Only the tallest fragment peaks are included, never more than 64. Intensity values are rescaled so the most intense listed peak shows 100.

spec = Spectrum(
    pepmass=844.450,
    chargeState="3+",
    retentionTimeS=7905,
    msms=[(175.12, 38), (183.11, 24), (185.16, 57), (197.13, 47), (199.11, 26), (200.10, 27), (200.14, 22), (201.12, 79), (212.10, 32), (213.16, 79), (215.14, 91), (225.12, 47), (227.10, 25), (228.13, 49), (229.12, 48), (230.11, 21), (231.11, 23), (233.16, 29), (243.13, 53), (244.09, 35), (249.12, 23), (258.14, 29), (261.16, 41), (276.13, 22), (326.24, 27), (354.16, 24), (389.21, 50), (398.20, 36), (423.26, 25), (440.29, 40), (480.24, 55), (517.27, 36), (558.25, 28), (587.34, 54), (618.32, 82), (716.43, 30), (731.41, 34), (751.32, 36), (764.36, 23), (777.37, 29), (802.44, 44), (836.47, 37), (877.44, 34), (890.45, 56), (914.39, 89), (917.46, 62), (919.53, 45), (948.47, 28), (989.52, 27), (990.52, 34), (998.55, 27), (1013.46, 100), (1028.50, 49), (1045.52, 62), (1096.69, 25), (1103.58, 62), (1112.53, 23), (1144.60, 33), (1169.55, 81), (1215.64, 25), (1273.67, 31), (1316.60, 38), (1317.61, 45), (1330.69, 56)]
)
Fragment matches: 389.21: y3 +NQK, 517.27: y4 +Q, 618.32: y5 +T, 731.41: y6 +L, 802.44: y7 +A, 917.46: y8 +D, 1045.52: y9 +Q, 1144.60: y10 +V, 1215.64: y11 +A, 213.16: b2 +LV, 326.24: b3 +L, 440.29: b4 +N, 919.53: b9, 258.14: y2-NH3, 1028.50: y9-NH3, 423.26: b4-NH3, 185.16: a2, 398.20: int(PTAQ), 480.24: int(PGPVE)
Possible identities: {"LVLNPGPVEPTAQAVQDALTQNQK": "firm, 99%"}
Theoretical neutral mass: 2530.3391 Da
Intensity explained: 32%
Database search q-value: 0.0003
Source protein: Microtubule actin crosslinking factor 1 (MACF1, A0A671XCI9)
Residues: 2346-2369
Organism: Sparus aurata
Residues whose order the peaks leave open: L1-V2, P5-E9, P10-Q13, N22-K24

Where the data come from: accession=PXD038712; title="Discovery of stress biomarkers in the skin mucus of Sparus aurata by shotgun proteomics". This sample is of Sparus aurata origin. The sample: material: skin mucus; treatment: hypoxia. The protease used was trypsin. Mass spectrometer: Q Exactive.